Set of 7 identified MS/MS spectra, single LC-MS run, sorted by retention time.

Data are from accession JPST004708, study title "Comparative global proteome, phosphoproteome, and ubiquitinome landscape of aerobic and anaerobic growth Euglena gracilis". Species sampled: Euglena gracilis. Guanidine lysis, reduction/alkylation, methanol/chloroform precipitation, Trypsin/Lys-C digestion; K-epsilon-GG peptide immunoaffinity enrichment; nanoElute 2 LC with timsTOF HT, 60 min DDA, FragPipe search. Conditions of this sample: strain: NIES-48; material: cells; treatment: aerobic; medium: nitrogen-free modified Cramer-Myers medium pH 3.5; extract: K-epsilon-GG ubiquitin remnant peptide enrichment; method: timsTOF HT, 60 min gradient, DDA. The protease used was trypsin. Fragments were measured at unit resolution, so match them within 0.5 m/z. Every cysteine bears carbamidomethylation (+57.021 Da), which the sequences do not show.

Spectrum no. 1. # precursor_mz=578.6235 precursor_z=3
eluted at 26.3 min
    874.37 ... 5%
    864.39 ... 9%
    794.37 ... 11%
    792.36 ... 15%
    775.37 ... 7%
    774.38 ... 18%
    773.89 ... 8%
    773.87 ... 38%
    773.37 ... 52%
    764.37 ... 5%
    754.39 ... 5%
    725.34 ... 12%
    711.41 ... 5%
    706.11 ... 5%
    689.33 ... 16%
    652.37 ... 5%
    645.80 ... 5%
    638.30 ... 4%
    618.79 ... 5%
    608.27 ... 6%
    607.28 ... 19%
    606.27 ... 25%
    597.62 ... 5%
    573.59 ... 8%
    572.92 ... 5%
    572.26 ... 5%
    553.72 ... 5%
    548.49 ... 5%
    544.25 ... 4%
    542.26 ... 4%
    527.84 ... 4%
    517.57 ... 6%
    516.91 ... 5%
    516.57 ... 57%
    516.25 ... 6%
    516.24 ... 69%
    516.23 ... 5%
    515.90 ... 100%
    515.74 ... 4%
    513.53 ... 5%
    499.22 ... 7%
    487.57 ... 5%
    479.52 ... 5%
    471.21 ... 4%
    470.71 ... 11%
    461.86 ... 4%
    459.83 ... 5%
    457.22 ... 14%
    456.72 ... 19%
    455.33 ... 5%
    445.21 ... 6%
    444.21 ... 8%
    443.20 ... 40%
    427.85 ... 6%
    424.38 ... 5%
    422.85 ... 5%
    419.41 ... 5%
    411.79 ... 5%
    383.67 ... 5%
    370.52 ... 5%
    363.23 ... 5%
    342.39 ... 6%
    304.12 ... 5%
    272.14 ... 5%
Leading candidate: STPASDKLAAWYGPNR [0.90]
Elemental formula: C77H116N22O24; Calculated mass: 1732.8533 Da; Backbone bonds with an ion: 6 of 15
Marked peaks: 443.20 -> y4; 606.27 -> y5; 792.36 -> y6; 689.33 -> y12²⁺; 725.34 -> y13²⁺; 773.37 -> y14²⁺; 516.24 -> y14³⁺

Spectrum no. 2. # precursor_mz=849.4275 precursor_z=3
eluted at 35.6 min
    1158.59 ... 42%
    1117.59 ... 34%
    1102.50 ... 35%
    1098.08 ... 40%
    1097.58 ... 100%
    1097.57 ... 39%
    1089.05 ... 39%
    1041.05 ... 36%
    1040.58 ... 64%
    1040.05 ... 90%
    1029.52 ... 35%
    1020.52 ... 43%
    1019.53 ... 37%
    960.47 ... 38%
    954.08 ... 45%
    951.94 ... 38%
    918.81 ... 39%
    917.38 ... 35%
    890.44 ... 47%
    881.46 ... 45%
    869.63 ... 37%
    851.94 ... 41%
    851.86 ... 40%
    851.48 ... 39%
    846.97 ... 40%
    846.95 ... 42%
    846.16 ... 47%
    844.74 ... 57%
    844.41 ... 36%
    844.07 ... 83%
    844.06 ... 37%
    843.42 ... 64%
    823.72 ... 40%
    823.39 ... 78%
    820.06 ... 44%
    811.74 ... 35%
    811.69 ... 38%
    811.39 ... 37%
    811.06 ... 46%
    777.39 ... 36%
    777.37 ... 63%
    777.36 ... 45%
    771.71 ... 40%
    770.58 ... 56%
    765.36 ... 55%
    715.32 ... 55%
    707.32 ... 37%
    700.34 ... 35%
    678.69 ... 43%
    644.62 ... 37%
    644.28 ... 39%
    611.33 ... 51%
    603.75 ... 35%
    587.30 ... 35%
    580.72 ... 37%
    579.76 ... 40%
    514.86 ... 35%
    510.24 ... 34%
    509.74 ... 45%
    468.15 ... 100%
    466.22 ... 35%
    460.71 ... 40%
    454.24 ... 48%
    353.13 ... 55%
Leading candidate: DTHNPVIIQVSQGGAAFYCGKGVK [0.90]
Elemental formula: C112H176N32O34S; Calculated mass: 2545.2747 Da; Backbone bonds with an ion: 8 of 23
Marked peaks: 811.39 -> y7; 1029.52 -> y9; 715.32 -> y14²⁺; 765.36 -> y15²⁺; 1040.05 -> y20²⁺; 1097.57 -> y21²⁺; 468.15 -> b4; 777.37 -> b7; 890.44 -> b8; 1117.59 -> b10; 843.42 -> parent-H2O³⁺

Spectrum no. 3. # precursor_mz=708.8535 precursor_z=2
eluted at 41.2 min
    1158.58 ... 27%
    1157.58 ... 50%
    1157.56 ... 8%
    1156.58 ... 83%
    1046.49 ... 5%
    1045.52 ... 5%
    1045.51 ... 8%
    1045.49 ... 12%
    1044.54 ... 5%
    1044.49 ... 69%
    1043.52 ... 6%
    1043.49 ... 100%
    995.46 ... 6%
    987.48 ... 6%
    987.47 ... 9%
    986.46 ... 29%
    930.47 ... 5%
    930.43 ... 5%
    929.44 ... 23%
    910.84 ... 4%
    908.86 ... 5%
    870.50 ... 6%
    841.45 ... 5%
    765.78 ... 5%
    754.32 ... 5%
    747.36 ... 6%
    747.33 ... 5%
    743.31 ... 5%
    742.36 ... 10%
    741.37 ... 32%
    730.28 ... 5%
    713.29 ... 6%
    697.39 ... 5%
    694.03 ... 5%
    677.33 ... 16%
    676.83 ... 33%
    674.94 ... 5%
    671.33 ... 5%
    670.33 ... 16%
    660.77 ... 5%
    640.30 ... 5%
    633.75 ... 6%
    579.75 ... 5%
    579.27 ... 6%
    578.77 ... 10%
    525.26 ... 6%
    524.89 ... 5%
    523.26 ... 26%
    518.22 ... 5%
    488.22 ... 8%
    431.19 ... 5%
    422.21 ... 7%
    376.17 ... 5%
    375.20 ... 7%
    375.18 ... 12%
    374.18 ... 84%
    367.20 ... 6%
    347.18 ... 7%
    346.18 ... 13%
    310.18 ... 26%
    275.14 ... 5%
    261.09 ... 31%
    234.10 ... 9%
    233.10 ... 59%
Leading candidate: M(+15.99)IIGGGMAFTFQK [0.99]
Elemental formula: C64H101N15O17S2; Calculated mass: 1415.6941 Da; Backbone bonds with an ion: 9 of 12
Marked peaks: 275.14 -> y2; 422.21 -> y3; 523.26 -> y4; 670.33 -> y5; 741.37 -> y6; 929.44 -> y8; 986.46 -> y9; 1043.49 -> y10; 1156.58 -> y11; 578.77 -> y11²⁺; 261.09 -> b2; 374.18 -> b3; 431.19 -> b4; 488.22 -> b5; 747.36 -> b8; 995.46 -> b10; 233.10 -> a2; 346.18 -> a3; 375.18 -> b3+i; 671.33 -> y5+i; 742.36 -> y6+i; 930.43 -> y8+i; 987.47 -> y9+i; 1157.56 -> y11+i

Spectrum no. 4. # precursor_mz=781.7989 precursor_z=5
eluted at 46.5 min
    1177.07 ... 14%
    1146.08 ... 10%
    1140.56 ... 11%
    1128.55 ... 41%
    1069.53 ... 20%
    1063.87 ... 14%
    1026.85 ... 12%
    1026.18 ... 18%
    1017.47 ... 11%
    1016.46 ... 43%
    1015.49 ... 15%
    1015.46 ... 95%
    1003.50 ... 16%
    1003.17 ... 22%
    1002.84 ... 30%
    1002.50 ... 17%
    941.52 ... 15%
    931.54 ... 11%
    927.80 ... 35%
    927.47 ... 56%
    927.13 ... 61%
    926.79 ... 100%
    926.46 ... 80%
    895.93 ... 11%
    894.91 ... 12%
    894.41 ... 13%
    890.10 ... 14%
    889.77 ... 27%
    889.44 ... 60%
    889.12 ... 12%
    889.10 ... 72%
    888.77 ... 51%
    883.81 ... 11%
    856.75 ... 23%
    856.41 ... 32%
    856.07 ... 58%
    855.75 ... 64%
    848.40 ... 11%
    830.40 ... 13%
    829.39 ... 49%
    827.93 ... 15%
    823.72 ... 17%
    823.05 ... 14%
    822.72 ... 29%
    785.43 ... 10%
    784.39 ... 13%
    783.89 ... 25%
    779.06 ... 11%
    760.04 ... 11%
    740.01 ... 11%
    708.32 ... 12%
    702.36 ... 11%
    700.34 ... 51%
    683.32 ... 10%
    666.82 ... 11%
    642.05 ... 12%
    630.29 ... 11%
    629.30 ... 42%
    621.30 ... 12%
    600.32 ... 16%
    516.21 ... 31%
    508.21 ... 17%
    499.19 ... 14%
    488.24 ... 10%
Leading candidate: KSDANLAEADIIVVNGHEIKCIMATRNPEDLPWGK [0.99]
Elemental formula: C169H274N48O54S2; Calculated mass: 3903.9611 Da; Backbone bonds with an ion: 13 of 34
Marked peaks: 600.32 -> y5; 941.52 -> y8; 894.41 -> y15²⁺; 1177.07 -> y20²⁺; 855.75 -> y22³⁺; 889.10 -> y23³⁺; 926.79 -> y24³⁺; 1002.84 -> y26³⁺; 516.21 -> b5; 629.30 -> b6; 700.34 -> b7; 829.39 -> b8; 1015.46 -> b10; 508.21 -> b10²⁺; 1128.55 -> b11; 621.30 -> b12²⁺; 683.32 -> b7-NH3; 488.24 -> a5; 630.29 -> b6+i; 830.40 -> b8+i

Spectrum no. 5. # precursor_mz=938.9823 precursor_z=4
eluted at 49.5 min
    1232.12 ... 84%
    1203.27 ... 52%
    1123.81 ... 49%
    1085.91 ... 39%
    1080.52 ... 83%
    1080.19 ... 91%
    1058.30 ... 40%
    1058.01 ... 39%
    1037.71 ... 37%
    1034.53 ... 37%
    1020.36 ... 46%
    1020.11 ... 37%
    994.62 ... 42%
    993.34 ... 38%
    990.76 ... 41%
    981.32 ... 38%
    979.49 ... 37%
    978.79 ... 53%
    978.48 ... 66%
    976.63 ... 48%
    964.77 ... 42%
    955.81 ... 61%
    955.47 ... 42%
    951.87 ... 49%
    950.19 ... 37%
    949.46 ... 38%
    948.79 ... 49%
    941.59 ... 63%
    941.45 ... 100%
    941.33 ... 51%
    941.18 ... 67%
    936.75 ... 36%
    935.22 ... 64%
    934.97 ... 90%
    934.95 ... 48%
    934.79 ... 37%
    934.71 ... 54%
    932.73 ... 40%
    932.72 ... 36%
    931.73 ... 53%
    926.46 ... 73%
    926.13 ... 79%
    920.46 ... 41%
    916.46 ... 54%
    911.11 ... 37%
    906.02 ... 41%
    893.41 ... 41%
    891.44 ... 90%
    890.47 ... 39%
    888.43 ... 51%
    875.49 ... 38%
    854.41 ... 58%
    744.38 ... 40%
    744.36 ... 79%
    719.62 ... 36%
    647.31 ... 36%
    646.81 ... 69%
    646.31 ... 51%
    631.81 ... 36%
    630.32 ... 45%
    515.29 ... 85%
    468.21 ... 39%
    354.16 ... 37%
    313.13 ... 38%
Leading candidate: RAESKYSIEQVGVTVRFFGGSFDTLSFNDPATVK [0.90]
Elemental formula: C169H258N44O53; Calculated mass: 3751.8846 Da; Backbone bonds with an ion: 8 of 33
Marked peaks: 515.29 -> y5; 630.32 -> y6; 744.36 -> y7; 891.44 -> y8; 978.48 -> y9; 1203.27 -> y22²⁺; 1232.12 -> y23²⁺; 468.21 -> b8²⁺; 646.31 -> b11²⁺; 934.71 -> parent-H2O⁴⁺

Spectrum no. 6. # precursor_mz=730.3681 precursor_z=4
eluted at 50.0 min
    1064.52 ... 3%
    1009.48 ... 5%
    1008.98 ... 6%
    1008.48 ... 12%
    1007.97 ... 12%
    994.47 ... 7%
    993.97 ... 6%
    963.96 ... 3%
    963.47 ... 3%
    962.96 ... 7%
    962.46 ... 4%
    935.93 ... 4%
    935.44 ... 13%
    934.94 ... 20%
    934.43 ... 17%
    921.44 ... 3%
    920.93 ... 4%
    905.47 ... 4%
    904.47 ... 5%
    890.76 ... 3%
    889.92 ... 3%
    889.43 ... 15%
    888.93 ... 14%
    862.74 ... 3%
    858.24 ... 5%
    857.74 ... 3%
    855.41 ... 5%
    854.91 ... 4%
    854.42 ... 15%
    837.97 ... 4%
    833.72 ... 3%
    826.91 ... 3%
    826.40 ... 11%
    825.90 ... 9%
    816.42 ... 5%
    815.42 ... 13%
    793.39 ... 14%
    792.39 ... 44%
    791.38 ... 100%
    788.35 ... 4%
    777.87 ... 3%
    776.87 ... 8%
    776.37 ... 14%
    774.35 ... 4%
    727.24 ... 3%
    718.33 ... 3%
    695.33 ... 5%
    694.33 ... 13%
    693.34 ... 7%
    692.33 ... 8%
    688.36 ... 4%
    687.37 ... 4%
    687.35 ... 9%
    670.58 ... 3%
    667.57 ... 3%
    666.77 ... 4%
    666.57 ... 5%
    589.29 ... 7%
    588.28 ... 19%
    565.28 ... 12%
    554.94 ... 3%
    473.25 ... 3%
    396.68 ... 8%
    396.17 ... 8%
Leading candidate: EAELIHGRWAM(+15.99)LGAVGCFLPEYLNR [0.90]
Elemental formula: C131H200N36O36S2; Calculated mass: 2917.4367 Da; Backbone bonds with an ion: 8 of 24
Marked peaks: 565.28 -> y4; 694.33 -> y5; 791.38 -> y6; 904.47 -> y7; 776.37 -> b14²⁺; 825.90 -> b15²⁺; 854.42 -> b16²⁺; 934.94 -> b17²⁺; 1007.97 -> b18²⁺; 889.43 -> b8-NH3; 695.33 -> y5+i; 792.39 -> y6+i

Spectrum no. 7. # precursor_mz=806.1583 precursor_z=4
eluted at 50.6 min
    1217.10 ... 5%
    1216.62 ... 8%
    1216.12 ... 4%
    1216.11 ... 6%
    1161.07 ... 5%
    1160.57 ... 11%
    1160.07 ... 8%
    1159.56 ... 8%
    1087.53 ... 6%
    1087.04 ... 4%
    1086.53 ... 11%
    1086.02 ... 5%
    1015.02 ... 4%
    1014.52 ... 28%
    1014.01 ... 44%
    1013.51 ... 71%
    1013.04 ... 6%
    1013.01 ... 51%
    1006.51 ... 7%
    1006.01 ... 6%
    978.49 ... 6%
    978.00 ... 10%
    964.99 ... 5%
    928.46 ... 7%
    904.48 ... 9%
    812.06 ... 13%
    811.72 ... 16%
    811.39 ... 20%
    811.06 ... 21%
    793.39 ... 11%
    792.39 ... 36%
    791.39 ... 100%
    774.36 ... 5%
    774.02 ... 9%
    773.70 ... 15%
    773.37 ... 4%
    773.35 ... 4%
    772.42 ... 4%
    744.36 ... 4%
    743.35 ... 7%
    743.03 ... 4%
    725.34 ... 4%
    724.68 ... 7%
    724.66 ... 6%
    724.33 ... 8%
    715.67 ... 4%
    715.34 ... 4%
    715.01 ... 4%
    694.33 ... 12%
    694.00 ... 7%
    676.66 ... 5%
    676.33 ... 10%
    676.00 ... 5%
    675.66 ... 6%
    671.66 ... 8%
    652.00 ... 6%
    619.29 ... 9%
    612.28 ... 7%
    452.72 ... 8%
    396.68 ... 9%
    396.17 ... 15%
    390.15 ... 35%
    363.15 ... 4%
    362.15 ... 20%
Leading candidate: YREAELIHGRWAMLGAVGCFLPEYLNR [0.90]
Elemental formula: C146H221N41O38S2; Calculated mass: 3220.6063 Da; Backbone bonds with an ion: 7 of 26
Marked peaks: 694.33 -> y5; 791.39 -> y6; 396.17 -> y6²⁺; 904.48 -> y7; 619.29 -> b16³⁺; 978.00 -> b17²⁺; 1006.01 -> b18²⁺; 1086.53 -> b19²⁺; 1159.56 -> b20²⁺; 773.70 -> b20³⁺; 1216.11 -> b21²⁺; 811.39 -> b21³⁺; 676.33 -> y5-H2O; 774.36 -> y6-NH3; 792.39 -> y6+i